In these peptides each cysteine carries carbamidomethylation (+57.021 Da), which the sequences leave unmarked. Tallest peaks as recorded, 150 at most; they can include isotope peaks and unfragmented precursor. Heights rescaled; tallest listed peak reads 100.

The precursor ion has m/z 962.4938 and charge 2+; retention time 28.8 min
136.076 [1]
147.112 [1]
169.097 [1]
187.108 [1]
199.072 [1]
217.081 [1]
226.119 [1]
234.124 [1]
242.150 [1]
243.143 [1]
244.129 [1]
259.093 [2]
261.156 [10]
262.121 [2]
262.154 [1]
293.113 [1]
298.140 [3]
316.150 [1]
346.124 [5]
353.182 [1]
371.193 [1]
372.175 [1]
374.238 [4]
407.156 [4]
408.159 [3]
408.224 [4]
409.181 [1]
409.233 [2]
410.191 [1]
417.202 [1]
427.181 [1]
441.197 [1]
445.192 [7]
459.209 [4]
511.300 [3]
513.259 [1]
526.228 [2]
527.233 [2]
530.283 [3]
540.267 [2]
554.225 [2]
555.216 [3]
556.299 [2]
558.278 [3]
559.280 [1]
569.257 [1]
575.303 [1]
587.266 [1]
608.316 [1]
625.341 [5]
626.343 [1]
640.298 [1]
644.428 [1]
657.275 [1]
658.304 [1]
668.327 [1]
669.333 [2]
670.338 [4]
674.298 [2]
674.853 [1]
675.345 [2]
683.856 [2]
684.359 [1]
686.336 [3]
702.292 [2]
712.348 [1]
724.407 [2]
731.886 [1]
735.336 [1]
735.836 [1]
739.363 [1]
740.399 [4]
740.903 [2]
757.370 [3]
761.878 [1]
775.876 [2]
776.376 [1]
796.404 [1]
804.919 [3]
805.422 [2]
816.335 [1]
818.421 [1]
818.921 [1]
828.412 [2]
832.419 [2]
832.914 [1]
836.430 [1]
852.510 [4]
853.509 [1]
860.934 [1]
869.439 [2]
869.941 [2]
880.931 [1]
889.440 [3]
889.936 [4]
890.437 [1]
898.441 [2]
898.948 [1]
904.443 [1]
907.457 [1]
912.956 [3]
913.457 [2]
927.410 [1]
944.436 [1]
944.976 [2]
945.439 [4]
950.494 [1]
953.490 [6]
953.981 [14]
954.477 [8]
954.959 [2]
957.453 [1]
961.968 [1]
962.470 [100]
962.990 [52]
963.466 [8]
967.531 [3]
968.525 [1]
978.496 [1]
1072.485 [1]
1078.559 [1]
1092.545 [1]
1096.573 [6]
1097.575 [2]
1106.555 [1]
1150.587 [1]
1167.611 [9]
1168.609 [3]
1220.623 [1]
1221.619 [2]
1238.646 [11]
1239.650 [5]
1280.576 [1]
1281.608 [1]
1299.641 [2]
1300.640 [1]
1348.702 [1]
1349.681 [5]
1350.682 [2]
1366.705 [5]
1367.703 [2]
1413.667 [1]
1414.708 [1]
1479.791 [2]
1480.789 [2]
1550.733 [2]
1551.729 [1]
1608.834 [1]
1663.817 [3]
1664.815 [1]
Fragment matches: y1+ (147.112) | y2+ (261.156) | y3+ (374.238) | y4+ (511.300) | y5+ (625.341) | y6+ (724.407) | y7+ (852.510) | y8+ (967.531) | y9+ (1096.573) | y10+ (1167.611) | y11+ (1238.646) | y12+ (1366.705) | y12++ (683.856) | y13+ (1479.791) | y13++ (740.399) | y14+ (1608.834) | y14++ (804.919) | y15++ (869.439) | y16++ (912.956) | b2+ (187.108) | b3+ (316.150) | b4+ (445.192) | b5+ (558.278) | b6+ (686.336) | b7+ (757.370) | b8+ (828.412) | b9+ (957.453) | b10+ (1072.485) | b12+ (1299.641) | b14+ (1550.733) | b14++ (775.876) | b15+ (1663.817) | b15++ (832.419) | b16++ (889.440) | y2-H2O+ (243.143) | y2-NH3+ (244.129) | y5-NH3+ (608.316) | y8-NH3+ (950.494) | y9-H2O+ (1078.559) | y10-NH3+ (1150.587) | y10-H2O++ (575.303) | y11-NH3+ (1221.619) | y12-H2O+ (1348.702) | y12-NH3+ (1349.681) | y12-H2O++ (674.853) | y12-NH3++ (675.345) | y13-NH3++ (731.886) | y14-NH3++ (796.404) | y15-NH3++ (860.934) | y16-NH3++ (904.443) | b2-H2O+ (169.097) | b3-H2O+ (298.140) | b4-H2O+ (427.181) | b5-H2O+ (540.267) | b6-H2O+ (668.327) | b7-H2O+ (739.363) | b16-NH3++ (880.931) | a5+ (530.283) | p-H2O++ (953.490) | p-NH3++ (953.981) | int(SE-H2O) (199.072) | int(SE) (217.081) | int(LQ) (242.150) | int(EE) (259.093) | int(SEE) (346.124) | int(ELQ-H2O) (353.182) | int(ELQ) (371.193) | int(EEL) (372.175) | int(SEEL) (459.209) | b5+ M+1 (559.280) | y5+ M+1 (626.343) | y12++ M+1 (684.359) | y13++ M+1 (740.903) | b14++ M+1 (776.376) | y14++ M+1 (805.422) | b15++ M+1 (832.914) | y7+ M+1 (853.509) | y15++ M+1 (869.941) | b16++ M+1 (889.936) | b16++ M+2 (890.437) | y16++ M+1 (913.457) | p-NH3++ M+1 (954.477) | y9+ M+1 (1097.575) | y10+ M+1 (1168.609) | y11+ M+1 (1239.650) | b12+ M+1 (1300.640) | y12-NH3+ M+1 (1350.682) | y12+ M+1 (1367.703) | y13+ M+1 (1480.789) | b14+ M+1 (1551.729) | b15+ M+1 (1664.815)
Putative peptide: VSEELQAAEDKVNHLNK
ID confidence: almost certain
Mods: none | Elemental formula: C81H134N24O30 | Calculated monoisotopic mass: 1922.9698 Da | Precursor mass error: +1.7 ppm | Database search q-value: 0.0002 | From protein: Myosin heavy chain, muscle (PSYICH_LOCUS1747, A0A9P0CBR1) | Residues: 1003-1019

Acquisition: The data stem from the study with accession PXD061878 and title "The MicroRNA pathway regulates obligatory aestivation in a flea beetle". The material is from Psylliodes chrysocephalus. The study asks whether the microRNA pathway regulates obligatory summer dormancy (aestivation) in the cabbage stem flea beetle. Female adults fed dsRNA against Dicer-1 and Drosha, or control dsRNA against GFP, were sampled before aestivation (5 days) and during aestivation (15 days), with controls also at 30 days. Whole-body proteomes were compared by label-free quantification. Conditions of this sample: material: whole body, adult females (pool of 4). The protease used was trypsin. Instrument: Q Exactive; fragmentation: HCD.